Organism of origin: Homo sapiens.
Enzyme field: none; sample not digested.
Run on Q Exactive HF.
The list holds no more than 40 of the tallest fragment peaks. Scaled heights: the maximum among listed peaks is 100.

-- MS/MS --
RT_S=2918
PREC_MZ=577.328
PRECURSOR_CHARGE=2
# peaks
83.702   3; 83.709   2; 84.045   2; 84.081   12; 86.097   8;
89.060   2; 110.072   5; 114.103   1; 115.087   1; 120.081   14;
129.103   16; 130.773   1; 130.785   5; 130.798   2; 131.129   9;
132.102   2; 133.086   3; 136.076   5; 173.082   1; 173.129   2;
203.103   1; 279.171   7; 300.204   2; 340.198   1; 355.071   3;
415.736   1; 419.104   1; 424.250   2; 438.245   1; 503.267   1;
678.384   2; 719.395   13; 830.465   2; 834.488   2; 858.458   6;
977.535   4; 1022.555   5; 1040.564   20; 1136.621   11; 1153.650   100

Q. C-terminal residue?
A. L/I, leucine or isoleucine.

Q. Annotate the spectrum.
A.
  84.081 K-NH3 immonium
  86.097 L/I immonium
  120.081 F immonium
  132.102 y1
  136.076 Y immonium
  279.171 y2
  438.245 b7++
  503.267 b8-NH3++
  678.384 y6
  719.395 b5
  834.488 y7
  858.458 b7-NH3
  1022.555 b8
  1153.650 precursor

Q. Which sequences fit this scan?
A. YRRKDGVFL (0.99)

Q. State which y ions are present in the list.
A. y1, y2, y6 and y7.